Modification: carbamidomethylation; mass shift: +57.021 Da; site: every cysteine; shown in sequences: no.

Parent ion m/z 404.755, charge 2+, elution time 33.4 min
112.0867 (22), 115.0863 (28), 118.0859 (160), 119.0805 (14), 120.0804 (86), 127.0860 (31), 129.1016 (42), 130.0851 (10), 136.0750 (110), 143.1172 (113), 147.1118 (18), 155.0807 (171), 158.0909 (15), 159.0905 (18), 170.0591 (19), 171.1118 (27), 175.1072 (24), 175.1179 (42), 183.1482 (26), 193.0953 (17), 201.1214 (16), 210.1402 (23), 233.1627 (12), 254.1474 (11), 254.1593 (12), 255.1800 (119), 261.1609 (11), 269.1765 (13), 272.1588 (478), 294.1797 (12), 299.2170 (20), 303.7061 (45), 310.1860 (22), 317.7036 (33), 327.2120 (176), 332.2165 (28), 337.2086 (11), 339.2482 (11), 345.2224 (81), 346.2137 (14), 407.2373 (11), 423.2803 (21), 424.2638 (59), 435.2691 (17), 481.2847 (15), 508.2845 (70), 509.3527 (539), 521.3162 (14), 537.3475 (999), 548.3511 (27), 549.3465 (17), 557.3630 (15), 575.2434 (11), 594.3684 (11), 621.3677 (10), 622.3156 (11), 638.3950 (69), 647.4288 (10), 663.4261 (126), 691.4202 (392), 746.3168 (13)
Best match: GIRPLPGV (99%)
Formula: C37H65N11O9 | Monoisotopic mass: 807.4967 Da | Bond coverage: 6 of 7 | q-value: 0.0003 | Measured neutral mass: 807.495 Da | Residues the ladder does not order: G1-I2
Fragment matches: 118.0859 -> y1 | 175.1072 -> y2 | 272.1588 -> y3 | 638.3950 -> y6 | 171.1118 -> b2 | 327.2120 -> b3 | 424.2638 -> b4 | 537.3475 -> b5 | 269.1765 -> b5^2+ | 317.7036 -> b6^2+ | 691.4202 -> b7 | 346.2137 -> b7^2+ | 254.1474 -> y3-H2O | 621.3677 -> y6-NH3 | 310.1860 -> b3-NH3 | 407.2373 -> b4-NH3 | 337.2086 -> b7-H2O^2+ | 143.1172 -> a2 | 299.2170 -> a3 | 509.3527 -> a5 | 663.4261 -> a7 | 127.0860 -> PG-CO internal | 155.0807 -> PG internal | 254.1593 -> RP internal | 112.0867 -> imm(R-NH3)

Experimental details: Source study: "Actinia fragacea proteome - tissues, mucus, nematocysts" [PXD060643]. Source species: Actinia fragacea. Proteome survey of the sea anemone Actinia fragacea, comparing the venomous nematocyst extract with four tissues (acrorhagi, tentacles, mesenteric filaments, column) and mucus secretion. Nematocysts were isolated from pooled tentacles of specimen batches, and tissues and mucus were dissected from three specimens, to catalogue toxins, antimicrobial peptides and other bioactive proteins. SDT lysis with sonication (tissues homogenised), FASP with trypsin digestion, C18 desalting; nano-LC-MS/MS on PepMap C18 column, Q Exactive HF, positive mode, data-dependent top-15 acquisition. Recorded for this sample: extract: SDT buffer protein extract, trypsin digest. The protease here was trypsin. Instrument: Q Exactive HF, HCD.